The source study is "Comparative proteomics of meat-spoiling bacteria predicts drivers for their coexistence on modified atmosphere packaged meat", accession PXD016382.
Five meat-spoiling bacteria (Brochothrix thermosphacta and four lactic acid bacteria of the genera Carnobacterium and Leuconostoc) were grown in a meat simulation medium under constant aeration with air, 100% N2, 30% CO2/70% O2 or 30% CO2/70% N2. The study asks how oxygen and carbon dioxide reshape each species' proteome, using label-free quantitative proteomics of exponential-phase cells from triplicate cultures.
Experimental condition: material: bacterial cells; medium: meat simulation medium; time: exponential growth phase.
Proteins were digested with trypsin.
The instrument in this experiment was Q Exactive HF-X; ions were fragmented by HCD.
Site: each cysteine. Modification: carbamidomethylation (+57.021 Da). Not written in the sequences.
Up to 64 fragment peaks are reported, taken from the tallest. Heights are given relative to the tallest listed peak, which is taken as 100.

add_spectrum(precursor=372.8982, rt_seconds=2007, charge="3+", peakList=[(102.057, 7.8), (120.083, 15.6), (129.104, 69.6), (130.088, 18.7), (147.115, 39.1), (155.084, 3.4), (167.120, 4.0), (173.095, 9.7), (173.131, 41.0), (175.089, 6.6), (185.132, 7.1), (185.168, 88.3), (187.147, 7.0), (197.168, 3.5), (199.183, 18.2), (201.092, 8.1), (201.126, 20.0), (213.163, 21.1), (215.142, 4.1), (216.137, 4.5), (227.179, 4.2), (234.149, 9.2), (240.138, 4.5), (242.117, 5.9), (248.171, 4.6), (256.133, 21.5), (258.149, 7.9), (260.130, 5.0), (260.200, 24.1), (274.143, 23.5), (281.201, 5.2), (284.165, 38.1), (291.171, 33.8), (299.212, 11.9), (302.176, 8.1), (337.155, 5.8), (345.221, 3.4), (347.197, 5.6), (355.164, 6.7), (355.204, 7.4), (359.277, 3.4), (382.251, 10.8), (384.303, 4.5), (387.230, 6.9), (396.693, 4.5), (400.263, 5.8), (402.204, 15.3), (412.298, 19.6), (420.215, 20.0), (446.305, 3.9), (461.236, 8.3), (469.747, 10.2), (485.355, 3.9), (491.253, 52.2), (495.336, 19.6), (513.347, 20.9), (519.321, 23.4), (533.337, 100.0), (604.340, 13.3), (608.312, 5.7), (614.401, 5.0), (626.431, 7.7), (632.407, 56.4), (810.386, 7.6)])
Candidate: KAVITLAEGSK - secure, 99%
PTMs: none
Formula: C49H89N13O16
Calculated monoisotopic mass: 1115.6550 Da
Bond coverage: 8 of 10
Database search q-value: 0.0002
Protein: Large ribosomal subunit protein uL23 (rplW, A0A1D2LV84)
Residues: 77-87
Taxon: Brochothrix thermosphacta
Measured neutral mass: 1115.673 Da
Order taken from the database: K1-V3
Fragment matches: {"immonium E": 102.057, "y1-H2O": 129.104, "y1-NH3": 130.088, "y1": 147.115, "y2-H2O": 216.137, "y2": 234.149, "b5-H2O 2+": 248.171, "y3-NH3": 274.143, "b3-H2O": 281.201, "y3": 291.171, "b3": 299.212, "a4": 384.303, "y4-H2O": 402.204, "b4": 412.298, "y4": 420.215, "a5": 485.355, "y5": 491.253, "b5-H2O": 495.336, "b5": 513.347, "y6": 604.340, "b6": 626.431}